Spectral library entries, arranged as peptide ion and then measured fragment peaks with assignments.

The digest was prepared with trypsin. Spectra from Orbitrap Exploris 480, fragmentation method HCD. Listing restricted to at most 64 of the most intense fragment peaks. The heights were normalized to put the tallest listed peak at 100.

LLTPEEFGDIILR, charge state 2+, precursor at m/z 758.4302
[101.071,22]
[120.082,58] = imm. F
[124.328,13]
[129.103,24]
[136.076,20]
[191.119,42]
[199.182,40] = a2
[218.230,14]
[219.115,53]
[227.104,15] = int PE
[227.177,58] = b2
[328.224,15] = b3
[339.184,13]
[514.376,19] = y4
[571.332,16]
[594.821,96] = y10++
[636.344,18] = y11-H2O++
[645.342,45] = y11++
[664.327,21]
[686.423,17] = y6
[833.488,38] = y7
[962.521,28] = y8
[1091.576,17] = y9
[1108.572,22]
[1140.142,15]
[1188.635,100] = y10
[1255.620,24]
[1289.681,30] = y11
[1426.739,29]
Match probability: 99%